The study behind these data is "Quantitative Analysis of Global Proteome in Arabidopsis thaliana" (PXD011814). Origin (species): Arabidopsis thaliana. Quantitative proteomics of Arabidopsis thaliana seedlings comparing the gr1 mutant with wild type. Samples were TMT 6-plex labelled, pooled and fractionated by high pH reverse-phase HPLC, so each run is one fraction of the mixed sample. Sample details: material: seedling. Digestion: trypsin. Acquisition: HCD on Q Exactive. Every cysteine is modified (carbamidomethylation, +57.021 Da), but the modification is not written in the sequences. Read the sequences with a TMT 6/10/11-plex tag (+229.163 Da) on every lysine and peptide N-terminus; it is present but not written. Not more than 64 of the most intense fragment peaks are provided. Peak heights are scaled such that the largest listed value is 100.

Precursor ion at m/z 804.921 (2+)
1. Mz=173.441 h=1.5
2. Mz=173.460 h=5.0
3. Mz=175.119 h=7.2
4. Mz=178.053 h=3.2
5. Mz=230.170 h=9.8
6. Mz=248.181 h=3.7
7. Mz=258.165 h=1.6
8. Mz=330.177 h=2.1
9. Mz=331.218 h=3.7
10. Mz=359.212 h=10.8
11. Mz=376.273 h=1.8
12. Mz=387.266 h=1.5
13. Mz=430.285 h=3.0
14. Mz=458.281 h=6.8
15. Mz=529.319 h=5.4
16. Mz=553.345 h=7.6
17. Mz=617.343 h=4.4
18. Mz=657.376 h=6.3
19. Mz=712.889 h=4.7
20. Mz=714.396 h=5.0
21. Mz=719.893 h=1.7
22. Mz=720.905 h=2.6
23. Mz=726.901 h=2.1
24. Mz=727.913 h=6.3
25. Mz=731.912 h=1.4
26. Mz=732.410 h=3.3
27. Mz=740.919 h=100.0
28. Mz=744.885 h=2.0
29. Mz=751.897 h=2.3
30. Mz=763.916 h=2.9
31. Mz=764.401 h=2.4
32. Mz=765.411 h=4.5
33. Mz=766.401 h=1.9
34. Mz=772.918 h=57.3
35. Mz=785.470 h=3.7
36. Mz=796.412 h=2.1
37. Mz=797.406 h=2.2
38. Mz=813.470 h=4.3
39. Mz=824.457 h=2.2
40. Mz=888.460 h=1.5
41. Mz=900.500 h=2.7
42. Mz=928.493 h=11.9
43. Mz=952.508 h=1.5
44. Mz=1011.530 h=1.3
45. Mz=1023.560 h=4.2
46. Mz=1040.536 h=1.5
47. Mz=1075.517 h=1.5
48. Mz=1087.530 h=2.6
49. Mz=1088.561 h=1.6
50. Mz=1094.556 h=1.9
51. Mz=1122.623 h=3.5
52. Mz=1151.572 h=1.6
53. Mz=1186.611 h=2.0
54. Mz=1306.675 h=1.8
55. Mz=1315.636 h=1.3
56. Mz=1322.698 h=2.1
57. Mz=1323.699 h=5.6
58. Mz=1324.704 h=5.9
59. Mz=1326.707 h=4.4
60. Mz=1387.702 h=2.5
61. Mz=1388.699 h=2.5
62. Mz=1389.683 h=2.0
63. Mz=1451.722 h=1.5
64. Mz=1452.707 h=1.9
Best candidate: EVAQGVDM[Oxidation]M[Oxidation]IVR
Match confidence: 99%
Modified residues: oxidation on M8 and oxidation on M9
Formula: C64[13C]4H118N17[15N]O22S2
Calculated monoisotopic mass: 1607.8214 Da
Intensity explained: 39%
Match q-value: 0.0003
Residues whose order the peaks leave open: M9-V11
Identified fragments: 175.119 -> y1, 230.170 -> cleaved tag, 331.218 -> a1, 359.212 -> b1, 430.285 -> a2, 458.281 -> b2, 529.319 -> b3, 617.343 -> y5-CH4SO, 657.376 -> b4, 714.396 -> b5, 772.918 -> precursor-CH4SO++, 785.470 -> a6, 813.470 -> b6, 888.460 -> y8-CH4SO, 900.500 -> a7, 928.493 -> b7, 1011.530 -> b8-CH4SO, 1075.517 -> b8